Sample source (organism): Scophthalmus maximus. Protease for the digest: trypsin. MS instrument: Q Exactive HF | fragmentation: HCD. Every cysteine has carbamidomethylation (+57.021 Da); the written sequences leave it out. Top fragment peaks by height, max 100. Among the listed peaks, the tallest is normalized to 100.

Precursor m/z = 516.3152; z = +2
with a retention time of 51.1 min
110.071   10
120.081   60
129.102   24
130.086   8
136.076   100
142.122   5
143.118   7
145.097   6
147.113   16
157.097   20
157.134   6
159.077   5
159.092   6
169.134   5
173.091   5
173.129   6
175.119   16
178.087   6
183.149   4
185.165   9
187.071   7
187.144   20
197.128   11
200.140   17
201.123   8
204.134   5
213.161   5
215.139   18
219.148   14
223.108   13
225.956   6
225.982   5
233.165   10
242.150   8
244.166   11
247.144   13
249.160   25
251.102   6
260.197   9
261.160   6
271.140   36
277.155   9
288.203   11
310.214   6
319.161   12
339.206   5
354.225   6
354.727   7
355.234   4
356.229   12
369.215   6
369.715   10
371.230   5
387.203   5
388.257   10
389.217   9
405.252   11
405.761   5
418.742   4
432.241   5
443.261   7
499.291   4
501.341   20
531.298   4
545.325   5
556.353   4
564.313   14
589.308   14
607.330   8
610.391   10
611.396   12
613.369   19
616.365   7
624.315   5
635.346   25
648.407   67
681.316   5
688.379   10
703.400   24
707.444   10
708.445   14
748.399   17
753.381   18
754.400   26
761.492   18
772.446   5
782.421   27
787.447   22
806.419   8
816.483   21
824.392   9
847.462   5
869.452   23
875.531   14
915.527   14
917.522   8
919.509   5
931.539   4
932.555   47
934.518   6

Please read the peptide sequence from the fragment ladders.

The precursor m/z of 516.3152 at charge 2+ translates to a neutral mass of 1030.616 Da.

y ladder as read from the C-terminus, with water plus a proton (19.018) as the base:
y1 147.113: +128.095 = K
y2 260.197: +113.084 = L/I
y3 388.257: +128.060 = Q
y4 501.341: +113.084 = L/I
y5 648.407: +147.066 = F
y6 761.492: +113.085 = L/I
y7 875.531: +114.039 = N
y8 932.555: +57.024 = G
From the final y ion to the whole peptide (MH+): 99.07 = V

b ladder as read from the N-terminus, with a proton (1.007) as the base:
b? 157.097: +156.090 = maybe R, or G + V; order not shown
b? 271.140: +114.043 = N
b? 531.298: +260.158 = maybe F + L/I; order not shown
b? 772.446: +241.148 = maybe L/I + Q; order not shown
Last b -> MH+ - H2O (whole peptide): 241.17 = maybe K + L/I; order not shown

The peptide comes out as VGNIFLQLK, calculated mass 1030.618 Da. Caveat: nothing in these steps tells L from I.

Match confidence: high, 99%
Ion assignments: 120.081 (Imm-F), 129.102 (a2), 130.086 (y1-NH3), 147.113 (y1), 157.097 (b2), 260.197 (y2), 271.140 (b3), 355.234 (internal-LQL), 371.230 (y3-NH3), 388.257 (y3), 389.217 (internal-FLQ), 501.341 (y4), 531.298 (b5), 648.407 (y5), 761.492 (y6), 772.446 (b7), 875.531 (y7), 915.527 (y8-NH3), 932.555 (y8)
Likely also present: HPELFEALGIAQPK (3+), giving 244.166 (y2), 443.261 (y4), 613.369 (y6), 624.315 (b5), 824.392 (b7)